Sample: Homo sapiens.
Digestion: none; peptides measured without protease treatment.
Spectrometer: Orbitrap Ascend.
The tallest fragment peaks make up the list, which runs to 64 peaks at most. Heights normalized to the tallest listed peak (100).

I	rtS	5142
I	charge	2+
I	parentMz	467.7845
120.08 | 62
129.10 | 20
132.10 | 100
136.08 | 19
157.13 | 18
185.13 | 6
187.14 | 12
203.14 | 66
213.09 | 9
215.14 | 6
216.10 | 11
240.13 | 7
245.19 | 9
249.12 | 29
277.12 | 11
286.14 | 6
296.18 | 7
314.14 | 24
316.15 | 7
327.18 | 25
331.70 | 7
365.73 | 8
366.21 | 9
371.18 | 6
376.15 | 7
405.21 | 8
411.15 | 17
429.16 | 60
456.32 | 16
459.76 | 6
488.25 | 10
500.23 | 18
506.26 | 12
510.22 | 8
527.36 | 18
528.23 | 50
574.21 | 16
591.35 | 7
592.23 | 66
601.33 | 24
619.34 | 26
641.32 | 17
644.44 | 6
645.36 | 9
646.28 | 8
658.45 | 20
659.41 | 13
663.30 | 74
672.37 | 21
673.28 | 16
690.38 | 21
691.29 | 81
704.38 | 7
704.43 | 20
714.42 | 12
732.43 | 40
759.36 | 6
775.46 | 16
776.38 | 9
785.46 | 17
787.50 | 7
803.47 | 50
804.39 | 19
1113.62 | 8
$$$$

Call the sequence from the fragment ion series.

With a charge of 2+, the precursor at m/z 467.7845 amounts to 933.554 Da as a neutral molecule.

y series, C-terminal residue first, counted from water plus a proton (19.018):
y1 132.10: +113.08 = L/I
y2 203.14: +71.04 = A
y? 658.45: +455.31 = an open gap
y? 787.50: +129.05 = E
The whole peptide (MH+) lies 147.06 above the last y ion, matching F

The b ladder begins at 1.007 (a proton) and is read from the N-terminus:
b2 277.12: +276.11 = perhaps E + F (order unknown)
b3 405.21: +128.09 = K
b4 506.26: +101.05 = T
b5 619.34: +113.08 = L/I
b6 732.43: +113.09 = L/I
b7 803.47: +71.04 = A
What is left from the last b ion to MH+ less water: 113.08 = L/I

FEKTILAL, calculated mass 933.554 Da, is the peptide that was matched. The mass differences alone cannot distinguish L from I.

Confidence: 98%
Peaks accounted for: 132.10 y1, 203.14 y2, 120.08 F immonium, 803.47 b7, 732.43 b6, 249.12 a2, 619.34 b5, 601.33 b5-H2O, 658.45 y6, 704.43 a6, 785.46 b7-H2O, 456.32 int. KTIL, 506.26 b4, 714.42 b6-H2O, 277.12 b2, 488.25 b4-H2O, 405.21 b3, 787.50 y7, 591.35 a5, 185.13 y2-H2O